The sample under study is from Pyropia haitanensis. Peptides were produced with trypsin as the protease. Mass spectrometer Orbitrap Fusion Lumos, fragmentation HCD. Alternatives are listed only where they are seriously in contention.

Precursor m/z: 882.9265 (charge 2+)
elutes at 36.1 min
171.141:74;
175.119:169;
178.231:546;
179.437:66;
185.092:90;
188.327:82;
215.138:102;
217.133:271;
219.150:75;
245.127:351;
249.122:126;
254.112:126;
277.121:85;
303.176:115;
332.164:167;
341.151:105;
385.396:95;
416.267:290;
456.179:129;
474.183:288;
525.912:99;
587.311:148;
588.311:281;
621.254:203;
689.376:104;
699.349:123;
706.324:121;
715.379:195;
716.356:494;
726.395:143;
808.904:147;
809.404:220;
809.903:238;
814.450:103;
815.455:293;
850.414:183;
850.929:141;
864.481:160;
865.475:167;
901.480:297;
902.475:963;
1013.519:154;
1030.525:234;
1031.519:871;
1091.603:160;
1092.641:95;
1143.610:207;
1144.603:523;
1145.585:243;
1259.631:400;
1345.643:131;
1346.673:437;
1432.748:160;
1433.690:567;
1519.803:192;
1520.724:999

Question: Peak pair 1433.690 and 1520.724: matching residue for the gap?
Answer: Observed 87.034, residue mass 87.032, matched to serine (S).

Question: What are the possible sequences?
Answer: FPSSSDLESVQGN(deam)IQR (confidence 0.95)

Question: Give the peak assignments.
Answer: 175.119 -> y1+, 185.092 -> internal PS, 217.133 -> a2+, 245.127 -> b2+, 303.176 -> y2+, 332.164 -> b3+, 416.267 -> y3+, 474.183 -> internal PSSSD, 588.311 -> y5+, 621.254 -> b6+, 699.349 -> y6-NH3+, 809.404 -> y15++, 809.903 -> y15++ M+1, 902.475 -> y8+, 1013.519 -> y9-H2O+, 1031.519 -> y9+, 1144.603 -> y10+, 1259.631 -> y11+, 1346.673 -> y12+, 1433.690 -> y13+, 1520.724 -> y14+